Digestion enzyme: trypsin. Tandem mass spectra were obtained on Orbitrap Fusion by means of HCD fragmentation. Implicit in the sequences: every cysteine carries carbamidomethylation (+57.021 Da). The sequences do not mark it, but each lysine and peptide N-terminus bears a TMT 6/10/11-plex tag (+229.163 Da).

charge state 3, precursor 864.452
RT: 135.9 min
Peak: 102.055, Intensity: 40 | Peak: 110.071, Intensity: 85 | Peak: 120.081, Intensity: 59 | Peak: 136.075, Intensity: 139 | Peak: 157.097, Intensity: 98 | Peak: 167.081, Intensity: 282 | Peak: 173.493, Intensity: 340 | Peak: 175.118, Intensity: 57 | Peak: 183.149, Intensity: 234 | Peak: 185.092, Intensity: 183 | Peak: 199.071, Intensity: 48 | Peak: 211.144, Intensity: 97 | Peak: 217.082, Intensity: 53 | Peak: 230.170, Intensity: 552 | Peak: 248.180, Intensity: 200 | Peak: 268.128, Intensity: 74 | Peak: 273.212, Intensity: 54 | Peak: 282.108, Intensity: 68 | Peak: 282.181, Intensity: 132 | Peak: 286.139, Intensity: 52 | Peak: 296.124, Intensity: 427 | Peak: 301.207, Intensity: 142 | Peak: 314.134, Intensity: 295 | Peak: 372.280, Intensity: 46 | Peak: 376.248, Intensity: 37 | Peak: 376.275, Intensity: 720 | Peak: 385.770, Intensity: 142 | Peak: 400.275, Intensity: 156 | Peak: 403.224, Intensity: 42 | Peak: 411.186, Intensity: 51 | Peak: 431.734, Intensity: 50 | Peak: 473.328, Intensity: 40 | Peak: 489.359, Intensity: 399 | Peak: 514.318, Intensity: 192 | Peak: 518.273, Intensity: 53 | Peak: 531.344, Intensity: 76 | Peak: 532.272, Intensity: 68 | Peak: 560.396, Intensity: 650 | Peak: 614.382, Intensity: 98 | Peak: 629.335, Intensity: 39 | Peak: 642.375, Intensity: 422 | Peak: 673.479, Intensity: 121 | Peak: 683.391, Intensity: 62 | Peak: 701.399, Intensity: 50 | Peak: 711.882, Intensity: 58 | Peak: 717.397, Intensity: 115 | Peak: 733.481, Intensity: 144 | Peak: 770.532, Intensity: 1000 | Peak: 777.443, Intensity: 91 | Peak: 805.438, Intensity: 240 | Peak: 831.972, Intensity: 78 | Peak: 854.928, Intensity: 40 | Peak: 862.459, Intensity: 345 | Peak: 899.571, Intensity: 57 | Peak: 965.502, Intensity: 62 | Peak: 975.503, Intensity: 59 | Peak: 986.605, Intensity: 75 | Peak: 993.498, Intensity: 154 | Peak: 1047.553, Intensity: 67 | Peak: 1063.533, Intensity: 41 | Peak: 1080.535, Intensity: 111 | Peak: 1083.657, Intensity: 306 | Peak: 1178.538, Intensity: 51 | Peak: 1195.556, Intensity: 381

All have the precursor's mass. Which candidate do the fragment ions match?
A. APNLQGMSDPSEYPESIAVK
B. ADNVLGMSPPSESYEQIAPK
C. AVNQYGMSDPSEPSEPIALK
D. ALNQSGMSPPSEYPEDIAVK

AVNQYGMSDPSEPSEPIALK (C). Matched ions (b and y): 2 for A, 4 for B, 18 for C and 2 for D.

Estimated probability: 0.99
Peak labels: 770.532 = y5+ | 376.275 = y1+ | 560.396 = y3+ | 230.170 = tag ion | 296.124 = int. PSE-H2O | 642.375 = b4+ | 489.359 = y2+ | 1195.556 = b9+ | 862.459 = b6+ | 1083.657 = y8+ | 314.134 = int. PSE | 167.081 = int. PS-H2O | 805.438 = b5+ | 183.149 = int. PI-CO | 514.318 = b3+ | 185.092 = int. PS | 400.275 = b2+ | 993.498 = b7+ | 301.207 = b1+ | 385.770 = y5++ | 136.075 = imm. Y | 282.181 = int. PIA | 673.479 = y4+ | 1080.535 = b8+ | 614.382 = a4+ | 157.097 = int. PS-CO | 211.144 = int. PI | 777.443 = a5+ | 986.605 = y7+ | 965.502 = a7+ | 899.571 = y6+ | 273.212 = a1+ | 217.082 = int. SE | 1178.538 = b9-NH3+ | 411.186 = int. PSEP | 199.071 = int. SE-H2O | 372.280 = a2+ | 102.055 = imm. E